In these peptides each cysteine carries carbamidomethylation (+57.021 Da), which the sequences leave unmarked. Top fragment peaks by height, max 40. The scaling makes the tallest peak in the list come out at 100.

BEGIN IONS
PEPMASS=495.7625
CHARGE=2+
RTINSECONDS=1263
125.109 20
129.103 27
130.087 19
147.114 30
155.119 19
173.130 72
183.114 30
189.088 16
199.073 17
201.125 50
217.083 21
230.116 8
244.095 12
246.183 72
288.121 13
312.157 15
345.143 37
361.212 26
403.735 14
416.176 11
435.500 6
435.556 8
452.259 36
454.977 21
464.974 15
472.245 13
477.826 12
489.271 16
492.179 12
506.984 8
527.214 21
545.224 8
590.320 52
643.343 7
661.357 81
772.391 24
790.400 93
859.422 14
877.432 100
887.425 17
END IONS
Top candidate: LSEATQDVK
Probability correct: 99%
Competing matches: none close
PTMs: none | Chemical formula: C41H71N11O17 | Monoisotopic mass: 989.5029 Da | Precursor error: +7.6 ppm | Backbone bonds with an ion: 8 of 8 | Protein: Pleckstrin homology domain-containing family S member 1 (PLEKHS1, Q5SXH7) | Species: Homo sapiens | Measured neutral mass: 989.510 Da | Order not shown by the fragments: none
Identified fragments: 129.103: y1-H2O; 130.087: y1-NH3; 147.114: y1; 173.130: a2; 183.114: b2-H2O; 189.088: int SE-CO; 199.073: int SE-H2O; 201.125: b2; 217.083: int SE; 230.116: int TQ; 244.095: int QD; 246.183: y2; 288.121: int SEA; 312.157: b3-H2O; 345.143: int TQD; 361.212: y3; 472.245: y4-NH3; 489.271: y4; 590.320: y5; 643.343: y6-H2O; 661.357: y6; 772.391: y7-H2O; 790.400: y7; 859.422: y8-H2O; 877.432: y8

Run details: Taxon: Homo sapiens. Peptide fragmentation: HCD.